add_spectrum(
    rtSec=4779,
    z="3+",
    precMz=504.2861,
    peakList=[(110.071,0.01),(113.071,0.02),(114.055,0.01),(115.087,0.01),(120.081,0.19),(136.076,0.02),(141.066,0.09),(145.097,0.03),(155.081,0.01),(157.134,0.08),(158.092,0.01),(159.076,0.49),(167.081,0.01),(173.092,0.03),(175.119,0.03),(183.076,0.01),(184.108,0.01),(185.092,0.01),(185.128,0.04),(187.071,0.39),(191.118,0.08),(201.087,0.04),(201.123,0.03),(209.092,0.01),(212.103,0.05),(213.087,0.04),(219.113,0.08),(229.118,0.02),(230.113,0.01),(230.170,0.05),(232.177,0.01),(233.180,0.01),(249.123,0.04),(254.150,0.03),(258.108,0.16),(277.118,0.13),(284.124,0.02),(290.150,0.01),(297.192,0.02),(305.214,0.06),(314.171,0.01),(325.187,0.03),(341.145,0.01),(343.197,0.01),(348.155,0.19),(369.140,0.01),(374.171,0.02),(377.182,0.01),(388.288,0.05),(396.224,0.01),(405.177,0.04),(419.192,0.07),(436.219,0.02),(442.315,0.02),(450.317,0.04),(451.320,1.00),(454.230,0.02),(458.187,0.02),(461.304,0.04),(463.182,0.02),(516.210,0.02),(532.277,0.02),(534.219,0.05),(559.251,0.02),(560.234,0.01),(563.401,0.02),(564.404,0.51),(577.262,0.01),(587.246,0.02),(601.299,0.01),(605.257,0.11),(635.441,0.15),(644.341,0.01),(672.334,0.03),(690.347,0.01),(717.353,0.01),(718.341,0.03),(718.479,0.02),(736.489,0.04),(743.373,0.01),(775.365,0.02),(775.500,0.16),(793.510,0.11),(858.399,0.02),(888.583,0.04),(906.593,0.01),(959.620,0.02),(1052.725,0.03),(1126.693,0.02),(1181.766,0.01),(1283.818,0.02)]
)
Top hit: DAAFEALGTALK[+304.2071] - very strong
PTMs: a TMTpro tag on K12 | Molecular formula: C62[13C]7H112N14[15N]2O21 | Error: +0.1 ppm | Backbone bonds with an ion: 10 of 11 | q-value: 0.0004 | Species: Rattus norvegicus | Neutral mass: 1509.836 Da
Annotation: 120.081 is immonium F, 145.097 is int(TA-CO), 155.081 is int(TA-H2O), 157.134 is int(AL-CO), 159.076 is a2, 173.092 is int(TA), 183.076 is int(EA-H2O), 185.128 is int(AL), 187.071 is b2, 191.118 is int(AF-CO), 201.087 is int(EA), 219.113 is int(AF), 230.113 is a3, 249.123 is int(FE-CO), 258.108 is b3, 277.118 is int(FE), 290.150 is int(AAF), 305.214 is whole tag, 314.171 is int(EAL), 343.197 is int(ALGT), 348.155 is int(AFE), 377.182 is a4, 405.177 is b4, 419.192 is int(AAFE), 451.320 is y1, 516.210 is b5-H2O, 534.219 is b5, 564.404 is y2, 577.262 is a6, 587.246 is b6-H2O, 605.257 is b6, 635.441 is y3, 690.347 is a7, 718.341 is b7, 718.479 is y4-H2O, 736.489 is y4, 775.365 is b8, 775.500 is y5-H2O, 793.510 is y5, 858.399 is b9-H2O, 888.583 is y6-H2O, 906.593 is y6, 959.620 is y7-H2O

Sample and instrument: Source organism: Rattus norvegicus. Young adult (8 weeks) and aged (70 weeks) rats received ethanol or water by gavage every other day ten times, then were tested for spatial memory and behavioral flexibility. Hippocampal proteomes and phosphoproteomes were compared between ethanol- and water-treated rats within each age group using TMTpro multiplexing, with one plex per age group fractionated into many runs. Experimental condition: material: hippocampus; time: young adult (8 weeks old at start); tmt mix: ethanol gavage and water gavage rats; fraction: 21. Digestion protease: trypsin. The mass spectrometer was Q Exactive HF.